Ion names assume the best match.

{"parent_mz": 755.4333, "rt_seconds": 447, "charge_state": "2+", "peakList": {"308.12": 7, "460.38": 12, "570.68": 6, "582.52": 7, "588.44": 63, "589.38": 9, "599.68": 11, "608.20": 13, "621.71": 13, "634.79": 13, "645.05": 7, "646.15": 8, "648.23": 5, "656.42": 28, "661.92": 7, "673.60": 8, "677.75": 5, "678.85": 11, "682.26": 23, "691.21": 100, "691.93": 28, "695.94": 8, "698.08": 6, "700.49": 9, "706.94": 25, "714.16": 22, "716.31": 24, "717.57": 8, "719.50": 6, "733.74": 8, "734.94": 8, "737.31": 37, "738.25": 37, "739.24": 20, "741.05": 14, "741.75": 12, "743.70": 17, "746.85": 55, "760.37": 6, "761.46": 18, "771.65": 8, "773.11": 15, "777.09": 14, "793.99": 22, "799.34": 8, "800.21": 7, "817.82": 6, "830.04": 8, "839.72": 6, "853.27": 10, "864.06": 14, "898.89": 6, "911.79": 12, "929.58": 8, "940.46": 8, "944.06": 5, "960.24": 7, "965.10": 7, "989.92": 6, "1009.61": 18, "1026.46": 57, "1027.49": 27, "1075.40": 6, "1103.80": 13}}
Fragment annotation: 570.68 is y10++, 588.44 is y5, 589.38 is y5 iso1, 656.42 is y12++, 716.31 is y6, 929.58 is y8, 1026.46 is y9, 1027.49 is y9 iso1
Assignment: VVNGNPNVKPSTRK [almost certain]
Mods: none | Elemental formula: C64H112N22O20 | Calculated monoisotopic mass: 1508.8423 Da | Cleavages seen: 6 of 13 | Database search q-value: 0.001 | Source protein: Catabolite control protein A (C8U37_109115, A0A2T5IKK2) | Protein's organism: Trichococcus patagoniensis | Order taken from the database: N3-G4, N7-V8, P10-K14

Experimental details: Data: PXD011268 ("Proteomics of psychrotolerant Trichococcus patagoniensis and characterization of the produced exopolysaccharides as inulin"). Sample species: Trichococcus patagoniensis. Sample details: strain: DSM 18806T; material: cells; treatment: growth at 0 °C; extract: French press lysate, in-gel tryptic digest; fraction: gel slice c. The proteins underwent trypsin digestion. Note that the data were acquired on LTQ Orbitrap with CID fragmentation. Fragments were measured at unit resolution, so match them within 0.5 m/z.